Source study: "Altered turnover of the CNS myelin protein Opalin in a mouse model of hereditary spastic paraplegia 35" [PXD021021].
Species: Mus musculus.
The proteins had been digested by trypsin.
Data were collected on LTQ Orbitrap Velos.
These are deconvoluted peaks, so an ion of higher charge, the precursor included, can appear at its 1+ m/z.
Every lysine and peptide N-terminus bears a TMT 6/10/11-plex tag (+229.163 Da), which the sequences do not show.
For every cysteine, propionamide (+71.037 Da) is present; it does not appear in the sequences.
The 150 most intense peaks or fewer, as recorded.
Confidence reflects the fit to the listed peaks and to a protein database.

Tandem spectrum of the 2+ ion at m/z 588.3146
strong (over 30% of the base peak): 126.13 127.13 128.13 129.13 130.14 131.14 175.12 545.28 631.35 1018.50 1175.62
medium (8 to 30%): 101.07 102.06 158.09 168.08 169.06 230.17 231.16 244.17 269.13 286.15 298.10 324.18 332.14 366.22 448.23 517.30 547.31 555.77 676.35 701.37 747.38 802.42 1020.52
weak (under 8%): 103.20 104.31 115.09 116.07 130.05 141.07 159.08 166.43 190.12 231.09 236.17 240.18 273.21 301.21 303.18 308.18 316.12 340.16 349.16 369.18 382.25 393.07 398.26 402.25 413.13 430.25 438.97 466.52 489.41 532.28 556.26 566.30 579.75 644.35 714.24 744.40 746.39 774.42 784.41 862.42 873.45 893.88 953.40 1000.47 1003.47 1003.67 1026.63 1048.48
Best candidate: AEDVGTAQR
Confidence: 99%
PTMs: only the fixed ones
Molecular formula: C45[13C]4H83N14[15N]O18
Theoretical neutral mass: 1174.6145 Da
Explained intensity: 60%
Bond coverage: 8 of 8
Protein match: Caskin-1 (Caskin1, Q6P9K8)
Position in protein: 13-21
Organism: Mus musculus
Ion assignments: 101.07 immonium Q, 102.06 immonium E, 126.13 tag reporter, 127.13 tag reporter, 128.13 tag reporter, 129.13 tag reporter, 130.14 tag reporter, 131.14 tag reporter, 158.09 y1-NH3, 175.12 y1, 230.17 cleaved tag, 273.21 a1, 286.15 y2-NH3, 301.21 b1, 303.18 y2, 402.25 a2, 430.25 b2, 532.28 y5, 545.28 b3, 631.35 y6, 644.35 b4, 701.37 b5, 746.39 y7, 784.41 b6-H2O, 802.42 b6, 873.45 b7, 1175.62 precursor